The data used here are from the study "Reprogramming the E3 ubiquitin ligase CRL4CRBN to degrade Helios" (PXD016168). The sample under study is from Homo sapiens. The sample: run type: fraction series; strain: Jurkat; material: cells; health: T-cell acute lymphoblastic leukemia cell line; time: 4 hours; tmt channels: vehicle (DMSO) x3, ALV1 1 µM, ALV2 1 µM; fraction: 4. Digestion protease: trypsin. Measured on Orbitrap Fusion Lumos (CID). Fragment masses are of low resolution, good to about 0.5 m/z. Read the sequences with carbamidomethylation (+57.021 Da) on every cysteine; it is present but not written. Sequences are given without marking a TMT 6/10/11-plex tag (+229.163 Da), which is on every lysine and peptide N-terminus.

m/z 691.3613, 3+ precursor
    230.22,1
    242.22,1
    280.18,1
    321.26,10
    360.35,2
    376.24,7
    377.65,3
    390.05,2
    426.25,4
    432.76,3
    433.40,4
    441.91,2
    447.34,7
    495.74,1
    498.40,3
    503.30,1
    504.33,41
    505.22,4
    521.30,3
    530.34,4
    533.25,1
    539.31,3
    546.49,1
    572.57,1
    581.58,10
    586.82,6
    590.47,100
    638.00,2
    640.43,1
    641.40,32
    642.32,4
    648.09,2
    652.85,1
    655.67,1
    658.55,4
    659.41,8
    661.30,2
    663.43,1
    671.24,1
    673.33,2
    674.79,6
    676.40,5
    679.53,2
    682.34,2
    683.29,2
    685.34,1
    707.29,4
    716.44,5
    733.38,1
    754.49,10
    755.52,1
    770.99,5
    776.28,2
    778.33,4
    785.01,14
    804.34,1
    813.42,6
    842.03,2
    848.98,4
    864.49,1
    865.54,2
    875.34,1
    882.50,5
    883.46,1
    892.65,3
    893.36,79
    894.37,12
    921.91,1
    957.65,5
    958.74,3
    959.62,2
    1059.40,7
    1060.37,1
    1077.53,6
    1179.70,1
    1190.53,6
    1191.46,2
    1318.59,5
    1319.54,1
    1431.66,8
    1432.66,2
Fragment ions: 376.24 [y1+ +K] | 447.34 [y2+ +A] | 504.33 [y3+ +G] | 641.40 [y4+ +H] | 321.26 [y4++] | 754.49 [y5+ +L] | 882.50 [y6+ +Q] | 441.91 [y6++] | 498.40 [y7++ +I] | 1179.70 [y9+ +PS] | 590.47 [y9++] | 648.09 [y10++ +D] | 842.03 [y14++] | 521.30 [b2+ +CM] | 707.29 [b4+ +GE] | 778.33 [b5+ +A] | 893.36 [b6+ +D] | 1077.53 [b8+ +PS] | 539.31 [b8++] | 1190.53 [b9+ +I] | 1318.59 [b10+ +Q] | 1431.66 [b11+ +L] | 716.44 [b11++] | 785.01 [b12++ +H] | 813.42 [b13++ +G] | 848.98 [b14++ +A] | 865.54 [y6-NH3+] | 581.58 [y9-H2O++] | 1059.40 [b8-H2O+] | 530.34 [b8-H2O++] | 586.82 [b9-H2O++] | 505.22 [y3+ 13C] | 642.32 [y4+ 13C] | 755.52 [y5+ 13C] | 883.46 [y6+ 13C] | 894.37 [b6+ 13C] | 1060.37 [b8-H2O+ 13C] | 1191.46 [b9+ 13C] | 1319.54 [b10+ 13C] | 1432.66 [b11+ 13C]
Peptide call: CMGEADPSIQLHGAK (confidence 0.99)
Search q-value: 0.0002
Source protein: HEAT repeat-containing protein 6 (HEATR6, Q6AI08)
Protein's organism: Homo sapiens
Precursor neutral mass: 2071.062 Da
Order not fixed by the main ion series: G3-E4, P7-S8